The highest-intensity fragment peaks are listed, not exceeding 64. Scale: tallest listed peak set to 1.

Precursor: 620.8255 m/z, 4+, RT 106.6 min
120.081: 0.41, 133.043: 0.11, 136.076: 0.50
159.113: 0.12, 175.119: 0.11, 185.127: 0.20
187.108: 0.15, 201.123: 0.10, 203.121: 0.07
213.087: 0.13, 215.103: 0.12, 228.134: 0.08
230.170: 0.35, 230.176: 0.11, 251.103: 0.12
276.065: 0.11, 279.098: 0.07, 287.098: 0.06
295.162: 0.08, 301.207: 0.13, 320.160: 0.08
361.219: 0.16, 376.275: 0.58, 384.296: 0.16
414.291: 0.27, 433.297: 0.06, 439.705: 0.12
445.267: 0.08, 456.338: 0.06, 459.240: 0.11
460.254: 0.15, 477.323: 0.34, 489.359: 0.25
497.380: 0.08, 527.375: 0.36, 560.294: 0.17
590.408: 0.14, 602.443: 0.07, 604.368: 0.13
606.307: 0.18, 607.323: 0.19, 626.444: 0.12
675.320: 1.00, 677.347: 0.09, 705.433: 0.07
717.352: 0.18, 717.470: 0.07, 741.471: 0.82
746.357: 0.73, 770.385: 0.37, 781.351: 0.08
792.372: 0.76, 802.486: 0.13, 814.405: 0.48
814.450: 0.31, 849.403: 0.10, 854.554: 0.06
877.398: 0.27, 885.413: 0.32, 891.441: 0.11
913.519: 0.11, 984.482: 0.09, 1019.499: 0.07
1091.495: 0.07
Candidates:
* [+229.1629]-DNFADVQVSVVDC[+57.0215]PDLTK[+229.1629], 99%
Elemental formula: C102[13C]8H176N24[15N]2O36S; Calculated mass: 2479.2670 Da; Intensity explained: 26%; Backbone bonds with an ion: 11 of 17; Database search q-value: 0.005
Interpreted peaks:
120.081: 0.41 "immonium F", 133.043: 0.11 "immonium C(cam)", 136.076: 0.50 "?"
159.113: 0.12 "?", 175.119: 0.11 "?", 185.127: 0.20 "?"
187.108: 0.15 "?", 201.123: 0.10 "?", 203.121: 0.07 "?"
213.087: 0.13 "?", 215.103: 0.12 "?", 228.134: 0.08 "?"
230.170: 0.35 "cleaved tag", 230.176: 0.11 "?", 251.103: 0.12 "?"
276.065: 0.11 "?", 279.098: 0.07 "?", 287.098: 0.06 "?"
295.162: 0.08 "?", 301.207: 0.13 "?", 320.160: 0.08 "?"
361.219: 0.16 "?", 376.275: 0.58 "y1", 384.296: 0.16 "?"
414.291: 0.27 "?", 433.297: 0.06 "?", 439.705: 0.12 "?"
445.267: 0.08 "?", 456.338: 0.06 "?", 459.240: 0.11 "b2"
460.254: 0.15 "?", 477.323: 0.34 "y2", 489.359: 0.25 "?"
497.380: 0.08 "?", 527.375: 0.36 "?", 560.294: 0.17 "?"
590.408: 0.14 "y3", 602.443: 0.07 "?", 604.368: 0.13 "?"
606.307: 0.18 "b3", 607.323: 0.19 "?", 626.444: 0.12 "?"
675.320: 1.00 "?", 677.347: 0.09 "b4", 705.433: 0.07 "y4"
717.352: 0.18 "?", 717.470: 0.07 "?", 741.471: 0.82 "?"
746.357: 0.73 "?", 770.385: 0.37 "?", 781.351: 0.08 "?"
792.372: 0.76 "b5", 802.486: 0.13 "y5", 814.405: 0.48 "?"
814.450: 0.31 "?", 849.403: 0.10 "?", 854.554: 0.06 "?"
877.398: 0.27 "?", 885.413: 0.32 "?", 891.441: 0.11 "b6"
913.519: 0.11 "?", 984.482: 0.09 "?", 1019.499: 0.07 "b7"
1091.495: 0.07 "?"

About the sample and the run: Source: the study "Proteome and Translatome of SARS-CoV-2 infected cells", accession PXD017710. Origin (species): Homo sapiens. Sample details: run type: fraction series; material: cells; fraction: 3. The peptides result from digestion with trypsin. Measured on Q Exactive HF (HCD).